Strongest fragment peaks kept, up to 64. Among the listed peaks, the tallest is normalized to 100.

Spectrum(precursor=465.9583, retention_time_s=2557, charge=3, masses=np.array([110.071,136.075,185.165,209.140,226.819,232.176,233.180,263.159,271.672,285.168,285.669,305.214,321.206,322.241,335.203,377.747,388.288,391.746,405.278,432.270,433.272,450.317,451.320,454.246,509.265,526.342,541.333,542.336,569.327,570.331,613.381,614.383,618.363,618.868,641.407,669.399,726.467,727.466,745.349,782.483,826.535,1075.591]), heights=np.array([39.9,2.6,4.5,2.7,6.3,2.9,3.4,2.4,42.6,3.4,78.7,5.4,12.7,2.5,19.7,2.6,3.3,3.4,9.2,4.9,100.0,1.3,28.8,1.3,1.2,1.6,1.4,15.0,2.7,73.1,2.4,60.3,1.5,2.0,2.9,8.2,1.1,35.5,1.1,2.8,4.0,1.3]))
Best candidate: SANIALVLYK[+304.2071]
Reliability: 25%
Competing matches: none
Precursor neutral mass: 1394.853 Da
Fragment matches: 136.075 (immonium Y) | 305.214 (intact tag) | 451.320 (y1) | 614.383 (y2) | 669.399 (b7) | 727.466 (y3) | 782.483 (b8) | 826.535 (y4)

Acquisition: Enzymatic digestion was performed using trypsin. The mass spectrometer was Orbitrap Fusion Lumos.